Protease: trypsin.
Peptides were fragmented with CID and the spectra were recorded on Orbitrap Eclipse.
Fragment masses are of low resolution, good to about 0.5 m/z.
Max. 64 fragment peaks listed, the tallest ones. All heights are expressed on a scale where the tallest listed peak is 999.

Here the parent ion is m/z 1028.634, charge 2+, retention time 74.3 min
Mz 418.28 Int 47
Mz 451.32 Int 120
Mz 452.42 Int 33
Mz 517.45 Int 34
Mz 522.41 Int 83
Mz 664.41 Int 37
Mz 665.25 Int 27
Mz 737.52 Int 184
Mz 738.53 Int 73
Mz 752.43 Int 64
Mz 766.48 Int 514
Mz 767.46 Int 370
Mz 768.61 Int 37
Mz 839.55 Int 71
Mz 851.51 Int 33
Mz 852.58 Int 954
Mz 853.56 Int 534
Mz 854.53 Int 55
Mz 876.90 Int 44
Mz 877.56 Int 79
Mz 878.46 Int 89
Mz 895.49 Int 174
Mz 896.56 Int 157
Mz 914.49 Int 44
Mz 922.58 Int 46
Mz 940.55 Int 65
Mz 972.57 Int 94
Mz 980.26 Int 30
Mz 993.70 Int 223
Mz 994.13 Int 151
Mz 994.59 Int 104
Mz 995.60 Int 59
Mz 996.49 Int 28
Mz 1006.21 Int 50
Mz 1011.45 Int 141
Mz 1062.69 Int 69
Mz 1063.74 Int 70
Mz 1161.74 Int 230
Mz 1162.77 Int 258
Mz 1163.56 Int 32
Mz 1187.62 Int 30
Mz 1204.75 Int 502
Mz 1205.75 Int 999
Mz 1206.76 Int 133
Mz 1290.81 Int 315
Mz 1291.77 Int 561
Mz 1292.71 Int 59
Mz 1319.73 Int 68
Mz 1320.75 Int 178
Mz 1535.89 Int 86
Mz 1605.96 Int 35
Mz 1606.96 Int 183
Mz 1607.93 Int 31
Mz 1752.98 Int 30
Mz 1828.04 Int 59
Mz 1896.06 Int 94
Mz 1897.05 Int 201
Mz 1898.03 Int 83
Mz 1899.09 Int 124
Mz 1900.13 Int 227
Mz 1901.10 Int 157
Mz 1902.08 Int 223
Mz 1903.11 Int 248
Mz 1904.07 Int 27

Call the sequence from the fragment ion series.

Precursor m/z 1028.634 at 2+ works out to 2055.253 Da neutral mass.

Starting from water plus a proton (19.018), the y series reads from the C-terminus:
y1 451.32: +432.30 = K(+304.21)
y2 522.41: +71.09 = A
y4 766.48: +244.07 = tentatively D + E, or F + P, or L/I + M, or M(+15.99) + P, order unknown
y5 895.49: +129.01 = E
y6 994.59: +99.10 = V
y8 1204.75: +210.16 = tentatively L/I + P, order unknown
y9 1319.73: +114.98 = D
From the last y ion up to MH+: 736.53 = K(+304.21) with the terminal +304.21

b ladder as read from the N-terminus, with a proton (1.007) as the base:
b1 737.52: +736.51 = K(+304.21) with the terminal +304.21
b2 852.58: +115.06 = D
b4 1062.69: +210.11 = tentatively L/I + P, order unknown
b5 1161.74: +99.05 = V
b6 1290.81: +129.07 = E
b ion 1605.96: +315.15 = tentatively E + W, order unknown
Subtract the last b ion from the whole peptide (MH+, less water): 432.29 = K(+304.21)

Together the steps give [+304.2071]-K[+304.2071]D[210.11]VE[244.07]AK[+304.2071], with each open stretch written as its mass.

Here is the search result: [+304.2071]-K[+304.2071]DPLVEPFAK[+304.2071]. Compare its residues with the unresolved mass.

Gap 210.11 -> PL (210.137)
Gap 244.07 -> PF (244.121)
Total: 2055.255 Da calculated, 2055.253 Da from the precursor.

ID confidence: 99%
Matched peaks: y1 +K[+304.2071] = 451.32; y2 +A = 522.41; y4 +PF = 766.48; y5 +E = 895.49; y6 +V = 994.59; y8 +PL = 1204.75; y9 +D = 1319.73; b1 +[+304.2071]-K[+304.2071] = 737.52; b2 +D = 852.58; b4 +PL = 1062.69; b5 +V = 1161.74; b6 +E = 1290.81; b9 +PFA = 1605.96; y5-H2O = 877.56; y5-NH3 = 878.46; y8-NH3 = 1187.62; y1+i = 452.42; b1+i = 738.53; b2+i = 853.56; y6+i = 995.60